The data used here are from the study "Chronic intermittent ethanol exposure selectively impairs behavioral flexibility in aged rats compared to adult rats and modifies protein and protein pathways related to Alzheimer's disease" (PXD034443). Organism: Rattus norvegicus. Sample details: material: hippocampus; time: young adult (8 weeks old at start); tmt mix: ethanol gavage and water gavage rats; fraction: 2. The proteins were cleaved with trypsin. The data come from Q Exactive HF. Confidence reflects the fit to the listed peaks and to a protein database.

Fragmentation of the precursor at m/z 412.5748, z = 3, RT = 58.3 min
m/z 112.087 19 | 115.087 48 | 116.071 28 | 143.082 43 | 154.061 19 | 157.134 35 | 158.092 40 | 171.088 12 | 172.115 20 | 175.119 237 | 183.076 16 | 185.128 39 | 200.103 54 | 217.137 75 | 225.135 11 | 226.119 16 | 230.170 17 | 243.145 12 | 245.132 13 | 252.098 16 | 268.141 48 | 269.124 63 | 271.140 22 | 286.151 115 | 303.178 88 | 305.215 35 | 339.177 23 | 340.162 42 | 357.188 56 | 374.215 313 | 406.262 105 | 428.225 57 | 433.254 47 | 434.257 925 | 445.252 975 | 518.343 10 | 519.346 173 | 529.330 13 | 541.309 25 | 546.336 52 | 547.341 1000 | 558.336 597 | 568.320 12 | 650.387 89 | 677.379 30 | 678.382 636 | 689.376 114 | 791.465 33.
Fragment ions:
547.341: b2
445.252: y4
434.257: b1
678.382: b3
558.336: y5
374.215: y3
175.119: y1
519.346: a2
286.151: y2-NH3
689.376: y6
406.262: a1
650.387: a3
303.178: y2
217.137: internal-IM-CO
428.225: y4-NH3
357.188: y3-NH3
200.103: internal-AQ
115.087: internal-AA-CO
143.082: internal-AA
158.092: y1-NH3
185.128: internal-IA
305.215: intact tag
157.134: internal-IA-CO
791.465: b4
541.309: y5-NH3
271.140: internal-AAQ
112.087: imm. R-NH3
245.132: internal-IM
529.330: b2-H2O
Peptide: [TMTpro]-EIMIAAQR, very high, 99%
Modifications: a TMTpro tag on the N-terminus
Formula: C47[13C]7H95N13[15N]2O15S
Theoretical neutral mass: 1234.7028 Da
Matched intensity: 92%
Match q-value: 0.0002
Organism: Rattus norvegicus
Order not shown by the fragments: none